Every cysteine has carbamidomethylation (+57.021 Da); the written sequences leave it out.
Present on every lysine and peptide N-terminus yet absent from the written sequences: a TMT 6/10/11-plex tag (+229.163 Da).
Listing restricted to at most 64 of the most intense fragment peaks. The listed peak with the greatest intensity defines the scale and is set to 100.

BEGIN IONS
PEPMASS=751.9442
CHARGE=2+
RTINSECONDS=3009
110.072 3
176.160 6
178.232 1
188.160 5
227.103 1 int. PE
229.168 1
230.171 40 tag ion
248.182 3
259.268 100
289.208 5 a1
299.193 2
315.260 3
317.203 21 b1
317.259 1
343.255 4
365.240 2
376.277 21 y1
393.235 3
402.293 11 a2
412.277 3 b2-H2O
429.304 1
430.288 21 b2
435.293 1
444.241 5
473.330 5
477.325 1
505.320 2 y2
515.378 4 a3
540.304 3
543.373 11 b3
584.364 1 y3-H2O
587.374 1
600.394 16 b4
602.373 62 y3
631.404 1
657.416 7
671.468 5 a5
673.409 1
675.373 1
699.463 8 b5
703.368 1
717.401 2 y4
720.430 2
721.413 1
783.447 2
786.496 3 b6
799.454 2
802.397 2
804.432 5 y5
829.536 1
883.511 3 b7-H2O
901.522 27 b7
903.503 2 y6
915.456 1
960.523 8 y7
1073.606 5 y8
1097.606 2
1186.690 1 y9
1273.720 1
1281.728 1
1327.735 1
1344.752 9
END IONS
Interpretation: SIIGVSDPEK - firm
Monoisotopic mass: 1501.8758 Da
Precursor mass error: -1.3 ppm
Explained intensity: 60%
Cleavages seen: 9 of 9
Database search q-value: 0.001
Protein: FMN reductase (NADPH) (nfrA1, P39605)
Position in protein: 47-56
Organism: Bacillus subtilis
Stretches of unproven order: none

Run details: Source species: Bacillus subtilis PY79. The sample: strain: PY79; material: mature spores; extract: high pH reversed-phase peptide fraction; fraction: 4. Protease for the digest: trypsin. Instrument = Orbitrap Fusion.